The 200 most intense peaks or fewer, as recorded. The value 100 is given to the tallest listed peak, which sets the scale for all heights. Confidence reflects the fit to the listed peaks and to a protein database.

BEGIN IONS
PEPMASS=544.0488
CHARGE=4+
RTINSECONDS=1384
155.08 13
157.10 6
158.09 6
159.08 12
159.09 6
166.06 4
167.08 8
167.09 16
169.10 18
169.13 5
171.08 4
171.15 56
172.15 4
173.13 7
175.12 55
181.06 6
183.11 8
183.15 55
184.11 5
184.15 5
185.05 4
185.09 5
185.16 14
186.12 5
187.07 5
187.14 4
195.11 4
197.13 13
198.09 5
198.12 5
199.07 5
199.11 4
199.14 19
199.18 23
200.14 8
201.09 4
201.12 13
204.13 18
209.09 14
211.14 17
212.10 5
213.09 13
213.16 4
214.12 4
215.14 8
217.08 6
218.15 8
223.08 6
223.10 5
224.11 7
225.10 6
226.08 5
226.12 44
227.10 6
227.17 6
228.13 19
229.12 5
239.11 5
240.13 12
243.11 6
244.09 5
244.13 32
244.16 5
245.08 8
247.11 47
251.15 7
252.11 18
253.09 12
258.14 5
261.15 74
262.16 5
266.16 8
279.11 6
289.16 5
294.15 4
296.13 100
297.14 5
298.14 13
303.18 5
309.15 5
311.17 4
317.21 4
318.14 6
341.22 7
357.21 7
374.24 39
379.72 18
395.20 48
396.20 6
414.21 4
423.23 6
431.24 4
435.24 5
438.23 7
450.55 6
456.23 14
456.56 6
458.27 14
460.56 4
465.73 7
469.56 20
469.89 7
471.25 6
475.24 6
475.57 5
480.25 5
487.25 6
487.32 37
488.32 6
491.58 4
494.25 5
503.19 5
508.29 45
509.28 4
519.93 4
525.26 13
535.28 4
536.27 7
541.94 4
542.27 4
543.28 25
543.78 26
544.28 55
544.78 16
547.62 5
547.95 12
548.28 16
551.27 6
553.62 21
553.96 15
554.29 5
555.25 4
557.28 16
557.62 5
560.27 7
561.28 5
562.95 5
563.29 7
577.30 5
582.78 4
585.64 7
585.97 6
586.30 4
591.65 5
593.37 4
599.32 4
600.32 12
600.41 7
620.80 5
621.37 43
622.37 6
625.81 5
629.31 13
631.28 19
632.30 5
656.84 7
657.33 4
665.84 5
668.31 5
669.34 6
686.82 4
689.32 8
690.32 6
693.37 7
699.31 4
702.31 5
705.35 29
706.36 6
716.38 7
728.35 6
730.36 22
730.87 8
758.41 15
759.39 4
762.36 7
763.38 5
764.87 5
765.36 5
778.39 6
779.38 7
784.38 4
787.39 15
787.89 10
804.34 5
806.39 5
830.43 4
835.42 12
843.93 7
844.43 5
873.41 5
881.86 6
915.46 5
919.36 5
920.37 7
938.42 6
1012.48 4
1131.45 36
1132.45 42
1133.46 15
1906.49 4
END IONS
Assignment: [Carbamidomethyl]-THVILHSNQKDENLLINK
Match confidence: about even
Other possibilities: TH[Carbamidomethyl]VILHSNQKDENLLINK, less likely
Localization is not certain.
Protein match: Calreticulin (PHATRDRAFT_41172, B7GDH4)
Location: 149-166
Neutral mass: 2172.166 Da
Marked peaks for the first candidate: b1 at 159.08, y2-NH3 at 244.13, y4++ at 244.16, y2 at 261.15, y2 isotope at 262.16, b2 at 296.13, b2 isotope at 297.14, internal-NLL at 341.22, y3-NH3 at 357.21, y3 at 374.24, b6++ at 379.72, b3 at 395.20, b3 isotope at 396.20, b7++ at 423.23, b8-H2O++ at 471.25, b8++ at 480.25, b12+++ at 487.25, y4 at 487.32, y4 isotope at 488.32, b4 at 508.29, b13+++ at 525.26, b9-H2O++ at 535.28, b14+++ at 562.95, b14+++ isotope at 563.29, a5 at 593.37, b10-H2O++ at 599.32, y5 at 600.41, b5 at 621.37, b5 isotope at 622.37, b11-H2O++ at 656.84, b11-NH3++ at 657.33, b11++ at 665.84, b12++ at 730.36, b6 at 758.41, b13-H2O++ at 778.39, b13++ at 787.39, b13++ isotope at 787.89, b14-NH3++ at 835.42, b14++ at 843.93, b14++ isotope at 844.43

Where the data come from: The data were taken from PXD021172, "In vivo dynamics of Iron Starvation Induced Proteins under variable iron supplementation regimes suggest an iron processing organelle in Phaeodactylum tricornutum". The analysed material came from Phaeodactylum tricornutum. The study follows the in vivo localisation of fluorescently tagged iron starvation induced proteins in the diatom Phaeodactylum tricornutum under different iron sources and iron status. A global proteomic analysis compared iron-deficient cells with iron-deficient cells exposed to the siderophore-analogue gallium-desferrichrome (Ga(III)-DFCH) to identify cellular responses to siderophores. Experimental condition: material: cells. The enzyme used for digestion was trypsin. The instrument was Q Exactive Plus.